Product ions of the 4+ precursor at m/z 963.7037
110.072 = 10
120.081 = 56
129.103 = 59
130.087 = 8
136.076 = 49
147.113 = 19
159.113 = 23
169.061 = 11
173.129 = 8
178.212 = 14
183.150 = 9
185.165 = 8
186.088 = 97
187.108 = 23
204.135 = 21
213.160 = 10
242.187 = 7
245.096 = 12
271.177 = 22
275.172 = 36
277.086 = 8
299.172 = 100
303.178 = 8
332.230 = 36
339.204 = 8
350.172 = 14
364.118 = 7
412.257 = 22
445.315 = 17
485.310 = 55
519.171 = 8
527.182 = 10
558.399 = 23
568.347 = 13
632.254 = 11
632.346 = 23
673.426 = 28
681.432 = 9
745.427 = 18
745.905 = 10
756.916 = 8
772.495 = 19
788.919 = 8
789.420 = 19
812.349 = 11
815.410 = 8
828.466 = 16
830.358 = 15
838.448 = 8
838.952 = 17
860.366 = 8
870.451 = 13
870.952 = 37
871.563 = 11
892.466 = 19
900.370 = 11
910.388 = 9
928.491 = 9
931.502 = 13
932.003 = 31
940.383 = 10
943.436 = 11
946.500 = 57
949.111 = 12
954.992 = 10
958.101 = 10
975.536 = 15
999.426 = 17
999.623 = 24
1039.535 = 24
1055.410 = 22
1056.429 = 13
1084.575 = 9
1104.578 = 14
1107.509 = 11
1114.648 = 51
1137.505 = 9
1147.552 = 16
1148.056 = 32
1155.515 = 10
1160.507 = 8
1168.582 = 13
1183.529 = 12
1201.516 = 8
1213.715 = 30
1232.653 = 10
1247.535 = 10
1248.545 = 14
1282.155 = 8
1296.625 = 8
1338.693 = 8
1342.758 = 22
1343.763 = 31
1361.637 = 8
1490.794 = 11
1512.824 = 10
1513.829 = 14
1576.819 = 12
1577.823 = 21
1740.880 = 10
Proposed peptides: no peptide assigned
Measured neutral mass: 3850.786 Da

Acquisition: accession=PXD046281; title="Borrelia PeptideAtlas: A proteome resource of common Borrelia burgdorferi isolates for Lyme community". The analysed material came from Borreliella burgdorferi. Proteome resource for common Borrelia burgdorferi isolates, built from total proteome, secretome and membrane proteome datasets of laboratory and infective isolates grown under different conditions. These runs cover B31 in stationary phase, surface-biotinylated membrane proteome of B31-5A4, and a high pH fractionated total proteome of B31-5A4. Cultured spirochetes; membrane proteins enriched by surface biotinylation, total proteome fractionated by high pH reversed-phase chromatography; tryptic digests analysed by LC-MS/MS (Q Exactive and other instruments). Recorded for this sample: run type: fraction series; strain: B31-5A4; extract: total proteome, high pH reversed-phase fractionation; fraction: fraction 7.